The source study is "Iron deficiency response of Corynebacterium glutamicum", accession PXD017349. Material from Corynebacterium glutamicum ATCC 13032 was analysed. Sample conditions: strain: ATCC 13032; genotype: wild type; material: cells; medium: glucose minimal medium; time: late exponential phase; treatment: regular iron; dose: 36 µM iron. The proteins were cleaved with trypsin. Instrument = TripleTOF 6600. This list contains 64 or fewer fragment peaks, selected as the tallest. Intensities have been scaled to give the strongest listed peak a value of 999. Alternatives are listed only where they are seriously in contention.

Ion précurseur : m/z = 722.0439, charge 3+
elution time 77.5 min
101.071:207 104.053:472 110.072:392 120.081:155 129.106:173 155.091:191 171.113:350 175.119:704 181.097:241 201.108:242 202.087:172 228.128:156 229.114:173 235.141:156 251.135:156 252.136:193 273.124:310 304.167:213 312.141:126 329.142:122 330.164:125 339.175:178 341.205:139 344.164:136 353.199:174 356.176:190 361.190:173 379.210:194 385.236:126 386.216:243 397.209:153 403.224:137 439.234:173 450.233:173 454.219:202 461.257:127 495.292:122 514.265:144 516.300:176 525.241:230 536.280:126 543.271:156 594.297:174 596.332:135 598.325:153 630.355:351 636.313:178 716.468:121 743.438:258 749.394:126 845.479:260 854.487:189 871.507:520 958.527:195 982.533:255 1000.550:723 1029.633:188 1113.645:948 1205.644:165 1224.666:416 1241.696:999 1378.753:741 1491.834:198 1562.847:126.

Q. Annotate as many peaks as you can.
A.
- 101.071: imm Q
- 104.053: imm M
- 110.072: imm H
- 175.119: y1
- 201.108: a2
- 304.167: y2
- 312.141: b3-H2O
- 379.210: internal LHQ
- 403.224: y3
- 630.355: y5
- 743.438: y6
- 854.487: y7-NH3
- 871.507: y7
- 982.533: y8-H2O
- 1000.550: y8
- 1113.645: y9
- 1224.666: y10-NH3
- 1241.696: y10
- 1378.753: y11
- 1491.834: y12
- 1562.847: y13

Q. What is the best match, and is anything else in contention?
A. MPTASNALHQLEQLNLVER - secure

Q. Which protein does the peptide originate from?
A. Transcriptional regulators (Cgl2988, Q8NLF4), residues 67 to 85.

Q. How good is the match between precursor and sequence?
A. Calc. m/z 722.0442, error -0.4 ppm.

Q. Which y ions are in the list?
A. y1, y2, y3, y5, y6, y7, y8, y9, y10, y11, y12 and y13.

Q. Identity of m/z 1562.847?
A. The signal at m/z 1562.847 corresponds to y13, namely the last 13 residues (ALHQLEQLNLVER), charge 1+.